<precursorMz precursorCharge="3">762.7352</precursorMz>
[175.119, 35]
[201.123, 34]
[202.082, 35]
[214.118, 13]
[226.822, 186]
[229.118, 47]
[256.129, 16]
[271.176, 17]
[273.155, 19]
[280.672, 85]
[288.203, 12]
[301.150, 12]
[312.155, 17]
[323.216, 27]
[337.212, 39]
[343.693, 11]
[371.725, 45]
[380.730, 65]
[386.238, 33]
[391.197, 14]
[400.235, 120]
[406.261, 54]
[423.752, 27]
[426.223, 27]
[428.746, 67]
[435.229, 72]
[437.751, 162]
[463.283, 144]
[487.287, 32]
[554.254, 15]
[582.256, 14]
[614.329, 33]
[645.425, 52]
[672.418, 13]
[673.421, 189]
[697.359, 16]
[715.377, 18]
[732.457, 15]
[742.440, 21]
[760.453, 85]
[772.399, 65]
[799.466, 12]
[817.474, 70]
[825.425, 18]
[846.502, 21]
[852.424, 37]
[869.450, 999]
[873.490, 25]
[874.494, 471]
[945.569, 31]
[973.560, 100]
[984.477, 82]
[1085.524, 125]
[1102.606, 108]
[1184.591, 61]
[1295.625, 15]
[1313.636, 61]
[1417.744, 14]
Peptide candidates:
1. (tmtpro)-TGPLSGGVEVTDPGTYYLR, confident
Formula: C96[13C]7H161N23[15N]2O33; Calculated monoisotopic mass: 2285.1864 Da; Error: -1.2 ppm; Intensity explained: 76%; Bonds covered: 16 of 18; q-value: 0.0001; From protein: FecR protein domain-containing protein (Bd3031, Q6MIW4); Residues: 672-690; Organism: Bdellovibrio bacteriovorus; Measured neutral mass: 2285.184 Da; Residues the ladder does not order: P3-L4
What each peak is: y(7)+ (869.450); b(7)+ (874.494); b(4)+ (673.421); b(2)+ (463.283); y(9)+ (1085.524); b(9)+ (1102.606); b(8)+ (973.560); b(5)+ (760.453); y(8)+ (984.477); y(7)++ (435.229); b(6)+ (817.474); y(6)+ (772.399); y(10)+ (1184.591); y(11)+ (1313.636); b(1)+ (406.261); a(4)+ (645.425); int. VE (229.118); y(7)-NH3+ (852.424); int. SGG (202.082); y(1)+ (175.119); int. LS (201.123); y(4)+ (614.329); a(8)+ (945.569); y(7)-H2O++ (426.223); b(5)-H2O+ (742.440); a(7)+ (846.502); y(5)+ (715.377); y(2)-NH3+ (271.176); int. PGT (256.129); y(5)-H2O+ (697.359); y(11)-H2O+ (1295.625); a(5)+ (732.457); int. PGTYY (582.256); b(12)+ (1417.744); int. GGV (214.118); b(6)-H2O+ (799.466); y(2)+ (288.203); int. SGGV (301.150)

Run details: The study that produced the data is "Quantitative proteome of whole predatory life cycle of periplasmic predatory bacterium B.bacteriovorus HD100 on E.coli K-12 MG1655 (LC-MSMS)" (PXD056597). Sampled organism(s): Bdellovibrio bacteriovorus HD100. Sample details: strain: HD100 and K-12 MG1655; material: cell pellet; genotype: wild type; medium: Ca/HEPES buffer. Proteolysis: trypsin. The spectra were recorded on Orbitrap Fusion Lumos.